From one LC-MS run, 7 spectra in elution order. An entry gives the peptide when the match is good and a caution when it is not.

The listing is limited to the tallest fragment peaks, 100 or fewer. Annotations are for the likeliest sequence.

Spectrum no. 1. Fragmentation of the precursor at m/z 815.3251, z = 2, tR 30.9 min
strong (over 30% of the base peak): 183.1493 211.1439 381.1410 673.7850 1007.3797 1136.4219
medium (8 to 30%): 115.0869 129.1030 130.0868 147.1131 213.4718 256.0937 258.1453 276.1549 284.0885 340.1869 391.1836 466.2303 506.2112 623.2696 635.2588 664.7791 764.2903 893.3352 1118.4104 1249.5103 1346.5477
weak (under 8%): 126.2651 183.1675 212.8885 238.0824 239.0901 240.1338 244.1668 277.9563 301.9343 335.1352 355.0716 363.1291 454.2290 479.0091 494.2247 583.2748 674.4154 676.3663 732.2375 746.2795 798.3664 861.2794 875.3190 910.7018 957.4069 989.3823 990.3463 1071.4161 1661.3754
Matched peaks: y1 (147.1131) | y2 (276.1549) | y3 (391.1836) | y4 (506.2112) | y5 (635.2588) | y6 (764.2903) | y7 (893.3352) | y8 (1007.3797) | y9 (1136.4219) | y10 (1249.5103) | y11 (1346.5477) | y11++ (673.7850) | b3 (284.0885) | b4 (381.1410) | b5 (494.2247) | b6 (623.2696) | y1-H2O (129.1030) | y1-NH3 (130.0868) | y2-H2O (258.1453) | y6-H2O (746.2795) | y7-H2O (875.3190) | y8-H2O (989.3823) | y8-NH3 (990.3463) | y9-H2O (1118.4104) | y11-H2O++ (664.7791) | b4-H2O (363.1291) | a3 (256.0937) | a5 (466.2303) | internal PI-CO (183.1493) | internal PI (211.1439) | internal EPI (340.1869) | internal PIEN (454.2290) | internal PIENE (583.2748)
Best hit: D[-18.0106]GEPIENEEEDDEK
Match confidence: 65%
Next best: DGE[-18.0106]PIENEEEDDEK - 20%

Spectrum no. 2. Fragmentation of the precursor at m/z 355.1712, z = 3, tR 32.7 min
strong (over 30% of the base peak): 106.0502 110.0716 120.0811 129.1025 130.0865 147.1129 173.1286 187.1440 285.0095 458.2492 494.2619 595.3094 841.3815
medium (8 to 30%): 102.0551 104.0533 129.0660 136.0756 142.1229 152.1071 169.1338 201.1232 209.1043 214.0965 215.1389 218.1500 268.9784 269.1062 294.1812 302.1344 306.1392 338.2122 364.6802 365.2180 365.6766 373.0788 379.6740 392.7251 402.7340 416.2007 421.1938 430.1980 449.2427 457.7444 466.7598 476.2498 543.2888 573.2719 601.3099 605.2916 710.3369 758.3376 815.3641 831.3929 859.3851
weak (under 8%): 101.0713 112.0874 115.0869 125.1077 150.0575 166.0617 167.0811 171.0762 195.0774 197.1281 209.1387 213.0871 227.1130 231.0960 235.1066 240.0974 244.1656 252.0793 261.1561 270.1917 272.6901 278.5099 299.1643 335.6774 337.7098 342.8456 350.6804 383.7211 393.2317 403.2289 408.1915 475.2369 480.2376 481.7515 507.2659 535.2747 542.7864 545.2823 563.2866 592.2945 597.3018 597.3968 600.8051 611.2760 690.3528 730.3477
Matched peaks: y1 (106.0502) | b2 (269.1062) | b5 (611.2760) | b5++ (306.1392) | b6 (758.3376) | b6++ (379.6740) | b7 (859.3851) | b7++ (430.1980) | b7-H2O (841.3815) | b7-H2O++ (421.1938) | a6 (730.3477) | a7 (831.3929) | M immonium (104.0533) | H immonium (110.0716) | R-NH3 immonium (112.0874) | F immonium (120.0811)
Best hit: MHARDFTVS
Match confidence: 95%

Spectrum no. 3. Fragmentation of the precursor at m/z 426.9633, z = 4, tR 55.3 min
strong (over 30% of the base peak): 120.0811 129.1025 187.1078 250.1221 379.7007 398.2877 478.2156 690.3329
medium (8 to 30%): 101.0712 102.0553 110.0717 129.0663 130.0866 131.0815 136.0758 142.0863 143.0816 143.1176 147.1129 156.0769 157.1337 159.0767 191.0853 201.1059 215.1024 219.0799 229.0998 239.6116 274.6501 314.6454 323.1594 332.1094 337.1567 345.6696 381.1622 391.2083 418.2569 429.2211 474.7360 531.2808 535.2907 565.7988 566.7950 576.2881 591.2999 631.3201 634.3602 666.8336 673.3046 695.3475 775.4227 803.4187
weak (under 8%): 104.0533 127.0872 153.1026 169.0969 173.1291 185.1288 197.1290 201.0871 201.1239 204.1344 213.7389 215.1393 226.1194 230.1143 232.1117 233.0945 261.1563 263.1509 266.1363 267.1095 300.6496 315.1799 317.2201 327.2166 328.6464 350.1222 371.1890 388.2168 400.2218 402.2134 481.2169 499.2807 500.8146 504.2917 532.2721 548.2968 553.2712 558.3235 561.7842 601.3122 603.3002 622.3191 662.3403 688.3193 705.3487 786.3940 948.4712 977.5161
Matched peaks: y1 (156.0769) | y7 (948.4712) | y7++ (474.7360) | y8++ (531.2808) | y9++ (566.7950) | y10++ (631.3201) | y11++ (666.8336) | y12++ (695.3475) | b2 (215.1024) | y2-H2O (267.1095) | y5-H2O (688.3193) | y10-H2O++ (622.3191) | y14-H2O++ (786.3940) | a2 (187.1078) | Q immonium (101.0712) | E immonium (102.0553) | H immonium (110.0717)
Best hit: DVTGAEALLERHQEH
Match confidence: 98%

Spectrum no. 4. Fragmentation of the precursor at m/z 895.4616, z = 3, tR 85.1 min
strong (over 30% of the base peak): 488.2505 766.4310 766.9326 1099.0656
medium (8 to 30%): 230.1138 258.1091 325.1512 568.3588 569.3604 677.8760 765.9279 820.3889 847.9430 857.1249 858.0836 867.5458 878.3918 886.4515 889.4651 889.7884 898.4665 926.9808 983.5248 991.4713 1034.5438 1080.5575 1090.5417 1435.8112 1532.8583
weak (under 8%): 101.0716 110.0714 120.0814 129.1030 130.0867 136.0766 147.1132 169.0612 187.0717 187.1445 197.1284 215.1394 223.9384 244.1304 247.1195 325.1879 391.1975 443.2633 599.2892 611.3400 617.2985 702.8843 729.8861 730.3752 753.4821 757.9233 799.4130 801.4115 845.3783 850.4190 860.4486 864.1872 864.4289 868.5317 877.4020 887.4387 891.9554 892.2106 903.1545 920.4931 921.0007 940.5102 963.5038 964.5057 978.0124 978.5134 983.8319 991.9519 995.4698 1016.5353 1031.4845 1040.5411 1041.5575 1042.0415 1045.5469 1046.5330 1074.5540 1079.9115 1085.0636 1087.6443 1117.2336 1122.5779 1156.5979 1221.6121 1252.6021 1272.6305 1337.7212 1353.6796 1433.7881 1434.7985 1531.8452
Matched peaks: y1 (147.1132) | y2 (244.1304) | y3 (391.1975) | y4 (488.2505) | y5 (617.2985) | y6 (730.3752) | y16++ (920.4931) | y23+++ (857.1249) | b8 (845.3783) | b10 (1031.4845) | b18++ (978.0124) | b19++ (1034.5438) | b20++ (1099.0656) | y1-H2O (129.1030) | y1-NH3 (130.0867) | y5-H2O (599.2892) | b20-NH3++ (1090.5417) | p-H2O+++ (889.4651) | p-NH3+++ (889.7884) | Q immonium (101.0716) | F immonium (120.0814) | y16++ 13C (921.0007) | b18++ 13C (978.5134)
Best hit: DSSGQRVDVSPTSQRLQLLEPFD[-18.0106]K
Match confidence: 40%

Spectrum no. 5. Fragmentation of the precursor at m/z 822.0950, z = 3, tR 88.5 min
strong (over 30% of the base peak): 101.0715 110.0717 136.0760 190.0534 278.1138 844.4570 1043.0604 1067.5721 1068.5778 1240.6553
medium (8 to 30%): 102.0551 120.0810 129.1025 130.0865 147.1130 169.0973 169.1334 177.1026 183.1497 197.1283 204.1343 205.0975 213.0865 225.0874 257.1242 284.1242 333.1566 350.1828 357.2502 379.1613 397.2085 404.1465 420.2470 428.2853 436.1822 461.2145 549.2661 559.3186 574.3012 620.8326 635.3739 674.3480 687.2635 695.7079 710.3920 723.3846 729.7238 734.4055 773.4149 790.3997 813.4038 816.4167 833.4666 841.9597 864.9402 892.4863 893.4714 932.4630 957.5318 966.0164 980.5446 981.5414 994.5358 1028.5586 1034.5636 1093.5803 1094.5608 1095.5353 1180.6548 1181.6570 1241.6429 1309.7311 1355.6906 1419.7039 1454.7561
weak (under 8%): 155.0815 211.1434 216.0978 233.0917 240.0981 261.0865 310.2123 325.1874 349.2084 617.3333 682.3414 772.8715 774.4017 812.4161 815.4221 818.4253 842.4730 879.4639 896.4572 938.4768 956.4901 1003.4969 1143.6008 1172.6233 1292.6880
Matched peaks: y1 (147.1130) | y3 (357.2502) | y4 (428.2853) | y15++ (841.9597) | y16++ (892.4863) | y17++ (966.0164) | y18++ (994.5358) | y19++ (1043.0604) | y19+++ (695.7079) | y20++ (1093.5803) | b2 (278.1138) | b3 (379.1613) | y1-H2O (129.1025) | y1-NH3 (130.0865) | b2-NH3 (261.0865) | Q immonium (101.0715) | H immonium (110.0717) | F immonium (120.0810) | Y immonium (136.0760)
Best hit: YNTPGFTGCLSRVQFNHIAPLK with an M+1 precursor
Match confidence: 90%

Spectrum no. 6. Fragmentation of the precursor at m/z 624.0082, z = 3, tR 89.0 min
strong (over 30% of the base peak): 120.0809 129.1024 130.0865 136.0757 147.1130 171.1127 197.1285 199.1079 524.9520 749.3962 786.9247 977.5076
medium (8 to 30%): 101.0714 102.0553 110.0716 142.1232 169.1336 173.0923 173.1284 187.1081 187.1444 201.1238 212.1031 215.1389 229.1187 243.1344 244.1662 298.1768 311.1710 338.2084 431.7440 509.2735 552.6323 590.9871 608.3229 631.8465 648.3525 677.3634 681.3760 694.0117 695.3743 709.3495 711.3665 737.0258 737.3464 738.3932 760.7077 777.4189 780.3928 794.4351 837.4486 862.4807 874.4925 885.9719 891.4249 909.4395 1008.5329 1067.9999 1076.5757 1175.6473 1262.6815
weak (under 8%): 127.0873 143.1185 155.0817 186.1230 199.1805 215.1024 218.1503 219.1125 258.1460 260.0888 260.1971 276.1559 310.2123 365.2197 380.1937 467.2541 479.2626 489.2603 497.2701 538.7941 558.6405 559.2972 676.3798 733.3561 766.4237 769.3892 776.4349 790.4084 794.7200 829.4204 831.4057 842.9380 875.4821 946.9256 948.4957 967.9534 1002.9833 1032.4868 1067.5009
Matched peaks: y1 (147.1130) | y2 (276.1559) | y5 (648.3525) | y6 (749.3962) | y7 (862.4807) | y7++ (431.7440) | y8 (977.5076) | y8++ (489.2603) | y9 (1076.5757) | y9++ (538.7941) | y10 (1175.6473) | y11 (1262.6815) | y11++ (631.8465) | y12++ (681.3760) | y13++ (738.3932) | y14++ (786.9247) | y14+++ (524.9520) | y15++ (837.4486) | y16++ (885.9719) | y16+++ (590.9871) | b2 (197.1285) | b3 (298.1768) | b5 (509.2735) | b7 (695.3743) | b8 (794.4351) | b10 (1008.5329) | y1-H2O (129.1024) | y1-NH3 (130.0865) | y2-H2O (258.1460) | b7-H2O (677.3634) | b8-H2O (776.4349) | b8-NH3 (777.4189) | a2 (169.1336) | internal PT-CO (171.1127) | internal VS (187.1081) | internal LT-CO (187.1444) | internal PT (199.1079) | internal DL-CO (201.1238) | internal PN (212.1031) | internal VD (215.1024) | internal LT (215.1389) | internal DL (229.1187) | internal LE (243.1344) | internal PNV (311.1710) | internal PNVSV (497.2701) | E immonium (102.0553)
Best hit: VPTPNVSVVDLTCRLEK
Match confidence: 99%

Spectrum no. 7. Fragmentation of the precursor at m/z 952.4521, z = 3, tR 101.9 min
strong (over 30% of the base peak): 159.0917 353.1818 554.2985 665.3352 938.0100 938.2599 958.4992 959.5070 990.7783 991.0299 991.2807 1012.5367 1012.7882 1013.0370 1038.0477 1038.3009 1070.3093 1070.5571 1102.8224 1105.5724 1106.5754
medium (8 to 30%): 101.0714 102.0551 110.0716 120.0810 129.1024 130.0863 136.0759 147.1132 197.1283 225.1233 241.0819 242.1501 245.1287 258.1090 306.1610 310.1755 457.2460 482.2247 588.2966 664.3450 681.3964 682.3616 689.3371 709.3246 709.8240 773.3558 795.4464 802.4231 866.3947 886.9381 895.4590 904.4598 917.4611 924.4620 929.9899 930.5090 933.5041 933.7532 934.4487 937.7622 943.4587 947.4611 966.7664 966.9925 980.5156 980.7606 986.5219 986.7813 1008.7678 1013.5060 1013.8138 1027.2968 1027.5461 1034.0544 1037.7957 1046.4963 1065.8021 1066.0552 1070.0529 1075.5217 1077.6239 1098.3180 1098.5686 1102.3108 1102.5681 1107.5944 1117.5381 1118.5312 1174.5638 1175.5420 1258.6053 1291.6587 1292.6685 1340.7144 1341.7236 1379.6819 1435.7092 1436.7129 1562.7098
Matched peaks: y1 (147.1132) | y2 (310.1755) | y3 (457.2460) | y4 (554.2985) | y5 (682.3616) | y6 (795.4464) | y7 (958.4992) | y8 (1105.5724) | y9 (1291.6587) | y11 (1435.7092) | b5 (588.2966) | b6 (689.3371) | b7 (802.4231) | b8 (917.4611) | b9 (1046.4963) | b10 (1117.5381) | b11 (1174.5638) | b13++ (709.3246) | y1-H2O (129.1024) | y1-NH3 (130.0863) | y5-NH3 (665.3352) | internal EAG (258.1090) | Q immonium (101.0714) | E immonium (102.0551) | F immonium (120.0810) | Y immonium (136.0759) | W immonium (159.0917) | b13++ 13C (709.8240) | y7 13C (959.5070) | y8 13C (1106.5754) | y9 13C (1292.6685) | y11 13C (1436.7129)
Best hit: NAM[+15.9949]RVTLDEAGNEGSWFYIQPFYK with an M+3 precursor
Match confidence: 80%
Next best: NAM[+15.9949]RVTLDEAGN[+0.9840]EGSWFYIQPFYK with an M+2 precursor - 15%

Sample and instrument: The sample under study is from Mus musculus. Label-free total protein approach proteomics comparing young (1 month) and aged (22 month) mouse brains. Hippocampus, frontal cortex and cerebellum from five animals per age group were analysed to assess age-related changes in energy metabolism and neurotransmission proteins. Conditions of this sample: strain: C57BL/10J; extract: SDS lysate, MED FASP LysC and trypsin digest. Protease for the digest: trypsin. Setup: Q Exactive HF, HCD.